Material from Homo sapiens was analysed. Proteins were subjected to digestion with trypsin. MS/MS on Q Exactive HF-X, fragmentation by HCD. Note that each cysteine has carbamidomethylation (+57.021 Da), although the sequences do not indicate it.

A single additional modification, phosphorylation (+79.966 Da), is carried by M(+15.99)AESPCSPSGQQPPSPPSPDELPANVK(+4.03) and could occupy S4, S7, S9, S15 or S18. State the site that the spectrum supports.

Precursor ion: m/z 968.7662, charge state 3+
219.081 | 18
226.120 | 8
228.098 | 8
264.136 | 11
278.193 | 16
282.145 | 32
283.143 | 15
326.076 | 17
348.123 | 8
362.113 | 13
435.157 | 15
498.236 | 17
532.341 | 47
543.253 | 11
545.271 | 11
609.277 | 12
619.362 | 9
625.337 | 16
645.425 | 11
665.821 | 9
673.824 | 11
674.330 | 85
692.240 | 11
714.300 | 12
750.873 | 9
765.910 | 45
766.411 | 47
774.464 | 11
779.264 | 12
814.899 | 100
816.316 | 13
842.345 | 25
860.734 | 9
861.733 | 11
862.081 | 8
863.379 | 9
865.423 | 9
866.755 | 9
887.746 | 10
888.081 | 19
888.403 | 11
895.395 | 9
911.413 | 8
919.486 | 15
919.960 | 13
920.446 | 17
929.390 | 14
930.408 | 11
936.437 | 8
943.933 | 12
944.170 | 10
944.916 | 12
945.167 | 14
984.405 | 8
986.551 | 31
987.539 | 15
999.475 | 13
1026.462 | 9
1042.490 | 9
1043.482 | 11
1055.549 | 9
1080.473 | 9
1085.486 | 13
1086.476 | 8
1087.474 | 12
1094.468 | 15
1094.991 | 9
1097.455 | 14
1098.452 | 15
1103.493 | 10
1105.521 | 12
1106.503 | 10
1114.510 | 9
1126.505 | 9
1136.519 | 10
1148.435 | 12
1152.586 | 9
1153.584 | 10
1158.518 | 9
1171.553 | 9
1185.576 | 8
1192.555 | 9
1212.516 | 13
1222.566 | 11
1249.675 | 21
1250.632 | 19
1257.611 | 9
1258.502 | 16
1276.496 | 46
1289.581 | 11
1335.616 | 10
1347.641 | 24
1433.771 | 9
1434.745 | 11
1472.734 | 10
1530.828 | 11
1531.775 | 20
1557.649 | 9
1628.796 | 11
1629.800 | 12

y12 2+ at 674.330, y12 at 1347.641 and b15 at 1557.649 will fit S18 but will not fit S15. Localization to S18 is in line with y12 2+ at 674.330, y15 2+ at 814.899 and b12 at 1276.496; localization to S9 is not. y12 2+ at 674.330, y15 2+ at 814.899 and b12 at 1276.496 can be matched with the modification on S18, but not with it on S7. The site of modification is S18; the peptide is M(+15.99)AESPCSPSGQQPPSPPS(+79.97)PDELPANVK(+4.03).

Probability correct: 0.99
Fragment assignments:
532.34  y5
645.43  y6
774.46  y7
986.55  y9
1347.64  y12
674.33  y12 2+
1628.80  y15
814.90  y15 2+
219.08  b2
348.12  b3
435.16  b4
692.24  b6
779.26  b7
1148.44  b11
1276.50  b12
1557.65  b15
1136.52  y10-NH3
1249.68  y12-H3PO4
625.34  y12-H3PO4 2+
665.82  y12-NH3 2+
1433.77  y14-H3PO4
1530.83  y15-H3PO4
765.91  y15-H3PO4 2+
1258.50  b12-H2O
264.14  PPS-H2O internal
282.15  PPS internal
283.14  PAN internal
362.11  PPS(+79.97) internal
498.24  PSGQQ internal
766.41  y15-H3PO4 2+ isotope
1629.80  y15 isotope